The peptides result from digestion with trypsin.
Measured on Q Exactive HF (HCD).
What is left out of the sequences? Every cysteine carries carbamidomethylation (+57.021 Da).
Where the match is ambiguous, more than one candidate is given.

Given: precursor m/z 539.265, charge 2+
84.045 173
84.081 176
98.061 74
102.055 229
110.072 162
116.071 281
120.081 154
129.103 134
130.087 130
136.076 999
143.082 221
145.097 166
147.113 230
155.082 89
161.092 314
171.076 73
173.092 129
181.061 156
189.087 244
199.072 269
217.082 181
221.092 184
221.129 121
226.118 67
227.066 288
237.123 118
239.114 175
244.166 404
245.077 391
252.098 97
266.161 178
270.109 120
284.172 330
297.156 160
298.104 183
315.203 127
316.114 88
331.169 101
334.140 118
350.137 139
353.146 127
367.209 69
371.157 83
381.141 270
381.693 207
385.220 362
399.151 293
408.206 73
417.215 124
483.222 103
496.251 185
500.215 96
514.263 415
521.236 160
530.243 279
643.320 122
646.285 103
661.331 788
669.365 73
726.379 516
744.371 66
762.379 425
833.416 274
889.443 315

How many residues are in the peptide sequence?
It has 11 residues.

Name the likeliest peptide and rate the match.
STYGEPGAAPK [high, 99%]

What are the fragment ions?
84.045: imm. E-H2O, 84.081: imm. K-NH3, 102.055: imm. E, 129.103: y(1)-H2O, 130.087: y(1)-NH3, 136.076: imm. Y, 147.113: y(1), 161.092: a(2), 171.076: b(2)-H2O, 189.087: b(2), 226.118: internal PGA, 244.166: y(2), 297.156: internal PGAA, 315.203: y(3), 334.140: b(3)-H2O, 350.137: internal YGE, 726.379: y(8), 889.443: y(9)

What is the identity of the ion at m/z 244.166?
You are looking at y(2) at m/z 244.166, which corresponds to the last 2 residues (PK), charge 1+.

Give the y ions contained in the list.
y1, y2, y3, y8 and y9.

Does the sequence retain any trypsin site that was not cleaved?
No missed sites.